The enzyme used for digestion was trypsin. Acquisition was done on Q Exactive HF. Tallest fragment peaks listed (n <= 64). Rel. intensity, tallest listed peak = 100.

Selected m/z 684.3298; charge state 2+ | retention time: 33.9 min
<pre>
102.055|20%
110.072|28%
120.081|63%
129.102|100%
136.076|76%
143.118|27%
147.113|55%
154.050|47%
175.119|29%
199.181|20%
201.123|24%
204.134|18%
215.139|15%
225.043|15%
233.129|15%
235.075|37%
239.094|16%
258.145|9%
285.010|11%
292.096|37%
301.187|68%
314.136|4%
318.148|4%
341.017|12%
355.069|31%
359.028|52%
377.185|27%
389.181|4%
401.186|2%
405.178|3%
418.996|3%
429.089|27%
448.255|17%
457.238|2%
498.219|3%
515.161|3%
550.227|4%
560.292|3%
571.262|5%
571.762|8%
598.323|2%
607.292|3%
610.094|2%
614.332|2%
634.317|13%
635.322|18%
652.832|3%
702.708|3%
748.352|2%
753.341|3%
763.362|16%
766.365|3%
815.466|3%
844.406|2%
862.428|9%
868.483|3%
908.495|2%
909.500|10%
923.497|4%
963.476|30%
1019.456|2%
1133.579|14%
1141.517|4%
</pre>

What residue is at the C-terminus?
K = lysine.

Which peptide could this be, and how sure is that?
SM[Oxidation]GITVEGEFPGK (99%)

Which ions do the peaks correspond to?
102.055 -> immonium E; 120.081 -> immonium F; 129.102 -> y1-H2O; 147.113 -> y1; 204.134 -> y2; 235.075 -> b2; 292.096 -> b3; 301.187 -> y3; 318.148 -> internal-M[Oxidation]GI; 377.185 -> a4; 405.178 -> b4; 448.255 -> y4; 634.317 -> y6; 763.362 -> y7; 862.428 -> y8; 963.476 -> y9; 1133.579 -> y11

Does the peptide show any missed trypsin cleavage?
No missed cleavages.

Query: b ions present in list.
b2, b3 and b4.

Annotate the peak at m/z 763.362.
For m/z 763.362, the assignment is y7: the last 7 residues (EGEFPGK), charge 1+.

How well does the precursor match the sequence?
Referenced to the computed m/z of 684.3292, the error is +0.9 ppm.